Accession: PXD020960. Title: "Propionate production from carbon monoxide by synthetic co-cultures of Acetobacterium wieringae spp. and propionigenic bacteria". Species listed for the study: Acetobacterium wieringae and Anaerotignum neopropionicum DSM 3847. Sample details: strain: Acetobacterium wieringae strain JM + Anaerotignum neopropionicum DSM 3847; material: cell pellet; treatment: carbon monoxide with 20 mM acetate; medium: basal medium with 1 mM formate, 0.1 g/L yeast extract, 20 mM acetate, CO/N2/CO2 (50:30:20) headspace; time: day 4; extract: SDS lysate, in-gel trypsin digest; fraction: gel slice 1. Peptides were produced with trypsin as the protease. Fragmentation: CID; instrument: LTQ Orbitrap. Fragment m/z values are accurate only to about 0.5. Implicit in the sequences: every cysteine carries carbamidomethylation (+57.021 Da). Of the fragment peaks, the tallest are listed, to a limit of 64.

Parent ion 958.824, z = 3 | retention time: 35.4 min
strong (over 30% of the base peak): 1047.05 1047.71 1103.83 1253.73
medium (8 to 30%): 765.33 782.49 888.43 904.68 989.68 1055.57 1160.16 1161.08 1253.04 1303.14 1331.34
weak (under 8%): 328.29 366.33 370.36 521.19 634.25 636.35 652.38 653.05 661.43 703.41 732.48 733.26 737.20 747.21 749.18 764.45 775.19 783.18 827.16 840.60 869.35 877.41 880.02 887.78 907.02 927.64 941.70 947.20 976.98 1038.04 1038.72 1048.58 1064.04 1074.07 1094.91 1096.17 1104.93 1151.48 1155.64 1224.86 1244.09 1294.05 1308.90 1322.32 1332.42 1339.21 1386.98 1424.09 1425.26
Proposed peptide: NVGVGELLNGQQTESGETALKPYQEGR 0.90
Modifications: none; Formula: C121H196N36O45; Share of listed intensity explained: 52%; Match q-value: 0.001; Source protein: NADPH-Fe(3+) oxidoreductase subunit beta (sfrB_1, A0A1F2PN91); Position in protein: 1048-1074; Protein's organism: Acetobacterium wieringae; Residues whose order the peaks leave open: N1-V2, G10-L20, K21-R27
Identified fragments: 1047.05 y19^2+, 1103.83 y20^2+, 1253.04 y23^2+, 1160.16 y21^2+, 1331.34 y25^2+, 989.68 y18^2+, 765.33 b8-17, 782.49 b8, 1303.14 y24^2+, 1224.86 y22^2+, 634.25 y5-18, 877.41 y7, 370.36 b4